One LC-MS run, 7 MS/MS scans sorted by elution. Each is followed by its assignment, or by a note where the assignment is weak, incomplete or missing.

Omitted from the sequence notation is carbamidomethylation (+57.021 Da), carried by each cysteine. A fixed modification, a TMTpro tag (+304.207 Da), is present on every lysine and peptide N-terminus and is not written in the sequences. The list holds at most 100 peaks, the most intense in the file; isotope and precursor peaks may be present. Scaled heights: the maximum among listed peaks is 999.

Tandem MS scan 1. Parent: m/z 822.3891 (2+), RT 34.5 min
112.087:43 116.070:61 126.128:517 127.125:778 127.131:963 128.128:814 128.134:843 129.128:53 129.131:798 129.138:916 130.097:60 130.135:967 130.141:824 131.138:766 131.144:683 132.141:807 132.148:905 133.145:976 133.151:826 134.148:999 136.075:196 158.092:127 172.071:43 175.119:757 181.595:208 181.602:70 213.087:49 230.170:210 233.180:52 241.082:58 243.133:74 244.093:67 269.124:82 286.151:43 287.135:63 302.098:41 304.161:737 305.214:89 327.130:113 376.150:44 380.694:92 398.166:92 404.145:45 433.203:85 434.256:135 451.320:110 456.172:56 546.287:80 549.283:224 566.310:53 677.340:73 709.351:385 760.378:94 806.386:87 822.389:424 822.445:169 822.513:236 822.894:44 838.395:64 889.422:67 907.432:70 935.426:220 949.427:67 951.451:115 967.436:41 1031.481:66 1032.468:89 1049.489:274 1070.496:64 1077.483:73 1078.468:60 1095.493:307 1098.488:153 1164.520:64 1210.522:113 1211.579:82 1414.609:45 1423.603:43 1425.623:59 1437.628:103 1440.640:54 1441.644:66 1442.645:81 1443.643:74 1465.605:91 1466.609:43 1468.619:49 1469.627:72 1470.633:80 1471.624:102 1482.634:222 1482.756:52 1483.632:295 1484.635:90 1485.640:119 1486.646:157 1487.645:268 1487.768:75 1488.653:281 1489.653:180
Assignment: EDQT[Formyl]EYLEER
Assignment confidence: high, 90%
Explained intensity: 77% | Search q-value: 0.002
Assignments: {"134.148": "reporter", "133.145": "reporter", "130.135": "reporter", "127.131": "reporter", "129.138": "reporter", "132.148": "reporter", "128.134": "reporter", "133.151": "reporter", "130.141": "reporter", "128.128": "reporter", "132.141": "reporter", "129.131": "reporter", "127.125": "reporter", "131.138": "reporter", "175.119": "y1", "304.161": "y2", "131.144": "reporter", "126.128": "reporter", "822.389": "precursor^2", "709.351": "y5", "1095.493": "y8", "549.283": "b2", "935.426": "b5", "136.075": "immonium Y", "1098.488": "b6", "434.256": "b1", "158.092": "y1-NH3", "1210.522": "y9", "305.214": "cleaved tag", "806.386": "b4", "433.203": "y3", "1211.579": "b7", "546.287": "y4", "243.133": "LE internal", "1077.483": "y8-H2O", "677.340": "b3", "907.432": "a5", "244.093": "DQ internal", "949.427": "y7-H2O", "838.395": "y6", "1070.496": "a6", "287.135": "y2-NH3", "1078.468": "y8-NH3", "129.128": "reporter", "822.894": "precursor^2 13C", "112.087": "immonium R-NH3", "286.151": "y2-H2O", "967.436": "y7"}

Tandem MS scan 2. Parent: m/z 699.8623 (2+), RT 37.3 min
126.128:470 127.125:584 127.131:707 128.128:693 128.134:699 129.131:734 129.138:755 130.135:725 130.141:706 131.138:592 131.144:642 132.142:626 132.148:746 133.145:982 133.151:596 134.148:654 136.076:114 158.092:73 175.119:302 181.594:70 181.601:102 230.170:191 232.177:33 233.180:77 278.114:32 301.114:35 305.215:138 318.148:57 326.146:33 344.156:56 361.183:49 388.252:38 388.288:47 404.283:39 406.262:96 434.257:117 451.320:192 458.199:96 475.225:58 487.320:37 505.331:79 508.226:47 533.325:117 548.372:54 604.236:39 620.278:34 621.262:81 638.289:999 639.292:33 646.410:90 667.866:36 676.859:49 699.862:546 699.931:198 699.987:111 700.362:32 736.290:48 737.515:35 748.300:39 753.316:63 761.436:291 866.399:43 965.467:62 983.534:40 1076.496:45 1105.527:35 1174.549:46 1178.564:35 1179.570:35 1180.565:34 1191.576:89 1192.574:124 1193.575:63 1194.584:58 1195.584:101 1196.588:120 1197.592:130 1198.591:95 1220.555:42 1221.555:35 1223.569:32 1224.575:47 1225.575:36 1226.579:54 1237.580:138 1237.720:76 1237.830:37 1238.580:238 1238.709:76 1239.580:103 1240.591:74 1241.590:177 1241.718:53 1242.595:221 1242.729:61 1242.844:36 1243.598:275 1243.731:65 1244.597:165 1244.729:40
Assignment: T[Formyl]VIDYNGER
Assignment confidence: high, 90%
Explained intensity: 76% | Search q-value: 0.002 | Protein's organism: Mus musculus
Assignments: {"638.289": "y5", "133.145": "reporter", "129.138": "reporter", "132.148": "reporter", "129.131": "reporter", "130.135": "reporter", "127.131": "reporter", "130.141": "reporter", "128.134": "reporter", "128.128": "reporter", "134.148": "reporter", "131.144": "reporter", "132.142": "reporter", "133.151": "reporter", "131.138": "reporter", "127.125": "reporter", "699.862": "precursor^2", "126.128": "reporter", "175.119": "y1", "761.436": "b4", "305.215": "cleaved tag", "533.325": "b2", "434.257": "b1", "136.076": "immonium Y", "458.199": "y4-NH3", "406.262": "a1", "646.410": "b3", "621.262": "y5-NH3", "505.331": "a2", "158.092": "y1-NH3", "753.316": "y6", "965.467": "y8", "475.225": "y4", "344.156": "y3-NH3", "361.183": "y3", "736.290": "y6-NH3", "866.399": "y7", "301.114": "NGE internal", "620.278": "y5-H2O", "639.292": "y5 13C", "700.362": "precursor^2 13C"}

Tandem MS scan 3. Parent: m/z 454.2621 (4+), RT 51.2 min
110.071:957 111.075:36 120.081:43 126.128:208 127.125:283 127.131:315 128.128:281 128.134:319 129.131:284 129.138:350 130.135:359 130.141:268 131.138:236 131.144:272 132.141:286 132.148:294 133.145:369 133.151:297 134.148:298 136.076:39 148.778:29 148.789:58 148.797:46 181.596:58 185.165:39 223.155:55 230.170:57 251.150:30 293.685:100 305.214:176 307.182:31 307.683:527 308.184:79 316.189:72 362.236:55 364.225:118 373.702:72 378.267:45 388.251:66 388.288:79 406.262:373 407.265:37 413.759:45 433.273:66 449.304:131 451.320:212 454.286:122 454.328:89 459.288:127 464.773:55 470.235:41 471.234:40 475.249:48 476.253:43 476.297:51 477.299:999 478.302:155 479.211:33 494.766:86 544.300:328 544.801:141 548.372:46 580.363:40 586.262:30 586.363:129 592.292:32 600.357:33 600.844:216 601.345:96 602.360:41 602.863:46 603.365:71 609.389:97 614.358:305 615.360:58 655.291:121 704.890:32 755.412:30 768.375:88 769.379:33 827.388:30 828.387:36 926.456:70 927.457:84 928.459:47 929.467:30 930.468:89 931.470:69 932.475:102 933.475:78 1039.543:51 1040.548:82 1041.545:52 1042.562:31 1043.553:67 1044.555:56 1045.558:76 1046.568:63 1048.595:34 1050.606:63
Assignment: TAHIVLEDGTK + a sodium ion in place of a proton (+21.982 Da) (site open)
Assignment confidence: high, 90%
Protein's organism: Mus musculus
Assignments: {"477.299": "b2", "110.071": "immonium H", "307.683": "b3^2", "406.262": "b1", "133.145": "reporter", "130.135": "reporter", "129.138": "reporter", "544.300": "y7^2", "128.134": "reporter", "127.131": "reporter", "614.358": "b3", "134.148": "reporter", "133.151": "reporter", "132.148": "reporter", "132.141": "reporter", "129.131": "reporter", "127.125": "reporter", "128.128": "reporter", "131.144": "reporter", "130.141": "reporter", "131.138": "reporter", "600.844": "y8^2", "451.320": "y1", "126.128": "reporter", "305.214": "cleaved tag", "478.302": "b2 13C", "544.801": "y7^2 13C", "449.304": "a2", "586.363": "a3", "459.288": "b2-H2O", "364.225": "b4^2", "609.389": "y3", "601.345": "y8^2 13C", "494.766": "y6^2", "308.184": "b3^2 13C", "373.702": "y4^2", "615.360": "b3 13C", "223.155": "HI-CO internal", "378.267": "a1", "413.759": "b5^2", "407.265": "b1 13C", "111.075": "immonium H 13C", "479.211": "VLED[Cation:Na] internal", "704.890": "y10^2", "251.150": "HI internal"}

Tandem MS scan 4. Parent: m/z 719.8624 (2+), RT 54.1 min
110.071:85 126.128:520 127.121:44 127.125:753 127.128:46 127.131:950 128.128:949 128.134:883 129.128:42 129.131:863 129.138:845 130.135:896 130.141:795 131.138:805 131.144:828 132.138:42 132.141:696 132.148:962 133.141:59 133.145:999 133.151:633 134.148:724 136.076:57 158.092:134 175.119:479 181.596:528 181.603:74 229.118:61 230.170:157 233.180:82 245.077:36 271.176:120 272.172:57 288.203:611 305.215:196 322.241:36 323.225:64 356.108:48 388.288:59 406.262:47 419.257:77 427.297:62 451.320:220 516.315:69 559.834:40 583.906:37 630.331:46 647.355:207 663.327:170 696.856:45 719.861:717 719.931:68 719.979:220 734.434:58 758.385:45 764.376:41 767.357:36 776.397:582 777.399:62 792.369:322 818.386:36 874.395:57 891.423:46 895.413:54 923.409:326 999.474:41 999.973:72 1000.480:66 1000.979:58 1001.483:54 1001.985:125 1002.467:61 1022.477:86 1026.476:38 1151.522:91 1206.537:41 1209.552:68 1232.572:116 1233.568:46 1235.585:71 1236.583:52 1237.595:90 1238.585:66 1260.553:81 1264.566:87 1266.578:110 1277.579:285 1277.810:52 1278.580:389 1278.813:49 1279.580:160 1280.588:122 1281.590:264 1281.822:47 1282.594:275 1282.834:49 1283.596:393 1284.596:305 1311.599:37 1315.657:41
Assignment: NT[Formyl]DEMVELR
Assignment confidence: high, 90%
Explained intensity: 75% | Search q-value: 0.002 | Protein's organism: Mus musculus
Assignments: {"133.145": "reporter", "132.148": "reporter", "127.131": "reporter", "128.128": "reporter", "130.135": "reporter", "128.134": "reporter", "129.131": "reporter", "129.138": "reporter", "131.144": "reporter", "131.138": "reporter", "130.141": "reporter", "127.125": "reporter", "134.148": "reporter", "719.861": "precursor^2", "132.141": "reporter", "133.151": "reporter", "288.203": "y2", "776.397": "y6", "126.128": "reporter", "175.119": "y1", "923.409": "b5", "792.369": "b4", "647.355": "y5", "305.215": "cleaved tag", "663.327": "b3", "158.092": "y1-NH3", "271.176": "y2-NH3", "1151.522": "b7", "1022.477": "b6", "419.257": "b1", "516.315": "y4", "777.399": "y6 13C", "133.141": "reporter", "874.395": "y7-NH3", "895.413": "a5", "630.331": "y5-NH3", "127.128": "reporter", "891.423": "y7", "758.385": "y6-H2O", "127.121": "reporter", "129.128": "reporter", "132.138": "reporter", "764.376": "a4"}

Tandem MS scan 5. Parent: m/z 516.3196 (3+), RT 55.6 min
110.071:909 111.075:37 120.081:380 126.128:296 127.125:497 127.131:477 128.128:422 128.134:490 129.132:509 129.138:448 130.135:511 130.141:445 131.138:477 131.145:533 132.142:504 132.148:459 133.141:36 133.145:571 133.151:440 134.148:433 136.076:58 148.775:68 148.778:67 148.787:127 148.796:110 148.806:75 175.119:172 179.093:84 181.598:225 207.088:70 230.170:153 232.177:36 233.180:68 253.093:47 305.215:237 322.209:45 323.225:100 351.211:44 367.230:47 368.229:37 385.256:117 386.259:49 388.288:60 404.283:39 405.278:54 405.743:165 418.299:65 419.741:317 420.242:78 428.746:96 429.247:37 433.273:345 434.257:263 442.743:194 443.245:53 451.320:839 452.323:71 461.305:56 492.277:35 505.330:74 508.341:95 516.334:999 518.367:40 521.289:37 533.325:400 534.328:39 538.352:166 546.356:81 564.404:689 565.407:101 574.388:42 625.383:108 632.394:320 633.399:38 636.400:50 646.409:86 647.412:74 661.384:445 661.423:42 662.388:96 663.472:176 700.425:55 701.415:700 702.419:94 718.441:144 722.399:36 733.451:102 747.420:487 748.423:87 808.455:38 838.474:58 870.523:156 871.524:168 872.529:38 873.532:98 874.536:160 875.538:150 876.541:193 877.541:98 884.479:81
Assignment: EVVS[Formyl]HVIK
Assignment confidence: high, 90%
Explained intensity: 61% | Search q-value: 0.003 | Protein's organism: Mus musculus
Assignments: {"110.071": "immonium H", "451.320": "y1", "564.404": "y2", "133.145": "reporter", "131.145": "reporter", "130.135": "reporter", "129.132": "reporter", "132.142": "reporter", "127.125": "reporter", "128.134": "reporter", "747.420": "b4", "127.131": "reporter", "131.138": "reporter", "132.148": "reporter", "129.138": "reporter", "130.141": "reporter", "133.151": "reporter", "134.148": "reporter", "128.128": "reporter", "533.325": "b2", "632.394": "b3", "126.128": "reporter", "434.257": "b1", "305.215": "cleaved tag", "442.743": "b5^2", "663.472": "y3", "565.407": "y2 13C", "748.423": "b4 13C", "884.479": "b5", "505.330": "a2", "452.323": "y1 13C", "443.245": "b5^2 13C", "534.328": "b2 13C", "633.399": "b3 13C", "111.075": "immonium H 13C", "133.141": "reporter", "492.277": "b6^2"}

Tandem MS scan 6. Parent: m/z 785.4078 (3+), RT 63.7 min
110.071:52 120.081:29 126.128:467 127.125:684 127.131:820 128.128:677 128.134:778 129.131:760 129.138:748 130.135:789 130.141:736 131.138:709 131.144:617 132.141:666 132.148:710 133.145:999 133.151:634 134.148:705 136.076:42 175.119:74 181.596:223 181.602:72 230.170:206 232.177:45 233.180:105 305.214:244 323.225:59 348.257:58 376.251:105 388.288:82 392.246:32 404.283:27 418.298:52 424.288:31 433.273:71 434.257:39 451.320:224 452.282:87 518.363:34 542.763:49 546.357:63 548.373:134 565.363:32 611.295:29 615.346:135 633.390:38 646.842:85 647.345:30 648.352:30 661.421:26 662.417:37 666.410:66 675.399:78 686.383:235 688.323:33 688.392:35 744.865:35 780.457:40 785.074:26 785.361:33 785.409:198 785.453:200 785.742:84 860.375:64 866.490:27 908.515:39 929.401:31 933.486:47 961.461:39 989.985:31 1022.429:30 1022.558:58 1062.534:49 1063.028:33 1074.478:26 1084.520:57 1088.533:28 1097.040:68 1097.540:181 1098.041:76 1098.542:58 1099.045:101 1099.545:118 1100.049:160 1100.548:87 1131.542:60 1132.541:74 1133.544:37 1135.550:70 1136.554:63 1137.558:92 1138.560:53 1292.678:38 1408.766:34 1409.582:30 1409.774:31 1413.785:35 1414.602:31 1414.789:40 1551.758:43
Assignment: unknown

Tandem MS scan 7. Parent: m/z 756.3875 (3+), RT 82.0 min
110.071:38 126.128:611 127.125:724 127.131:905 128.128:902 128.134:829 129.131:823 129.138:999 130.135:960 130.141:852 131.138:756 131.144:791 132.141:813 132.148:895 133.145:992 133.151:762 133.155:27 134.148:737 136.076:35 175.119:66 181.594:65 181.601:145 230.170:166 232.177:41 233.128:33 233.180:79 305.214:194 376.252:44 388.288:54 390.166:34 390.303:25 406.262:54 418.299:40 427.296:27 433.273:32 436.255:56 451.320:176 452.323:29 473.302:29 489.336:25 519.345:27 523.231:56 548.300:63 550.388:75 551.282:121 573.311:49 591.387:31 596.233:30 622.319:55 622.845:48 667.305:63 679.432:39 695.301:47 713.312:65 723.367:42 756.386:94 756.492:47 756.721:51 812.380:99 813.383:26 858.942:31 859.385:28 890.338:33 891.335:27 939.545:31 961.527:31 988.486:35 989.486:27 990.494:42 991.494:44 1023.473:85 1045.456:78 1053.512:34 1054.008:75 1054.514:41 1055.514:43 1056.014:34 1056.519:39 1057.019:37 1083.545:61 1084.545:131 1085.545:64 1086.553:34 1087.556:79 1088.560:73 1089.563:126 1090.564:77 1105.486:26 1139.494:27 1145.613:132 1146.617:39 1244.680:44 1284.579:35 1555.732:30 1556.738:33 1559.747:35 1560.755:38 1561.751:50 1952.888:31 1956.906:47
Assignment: MDATANDVPSPYEVK with a sodium ion in place of a proton (+21.982 Da) (unlocalised)
Assignment confidence: high, 90%
Protein's organism: Mus musculus
Assignments: {"129.138": "reporter", "133.145": "reporter", "130.135": "reporter", "127.131": "reporter", "128.128": "reporter", "132.148": "reporter", "130.141": "reporter", "128.134": "reporter", "129.131": "reporter", "132.141": "reporter", "131.144": "reporter", "133.151": "reporter", "131.138": "reporter", "134.148": "reporter", "127.125": "reporter", "126.128": "reporter", "305.214": "cleaved tag", "451.320": "y1", "1145.613": "y7", "551.282": "b2", "756.386": "precursor^3", "1023.473": "b7", "550.388": "y2", "436.255": "b1", "622.319": "b3", "756.721": "precursor^3 13C", "573.311": "y7^2", "622.845": "y8^2", "695.301": "PSPYE[Cation:Na]V internal", "1244.680": "y8", "723.367": "b4", "1146.617": "y7 13C", "136.076": "immonium Y", "961.527": "y5", "858.942": "y13^2", "596.233": "PSPYE[Cation:Na] internal", "452.323": "y1 13C", "133.155": "reporter"}

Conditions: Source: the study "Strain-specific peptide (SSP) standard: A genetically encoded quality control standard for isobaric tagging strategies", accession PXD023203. Biological source: Mus musculus. Experimental condition: material: liver; mixed channels: liver from 8 mouse strains (129S1/SvImJ, A/J, C57BL/6J, CAST/EiJ, NOD/ShiLtJ, NZO/HlLtJ, PWK/PhJ, WSB/EiJ). Protein digestion was performed with trypsin. The mass spectrometer used was Orbitrap Eclipse, with HCD as the fragmentation method.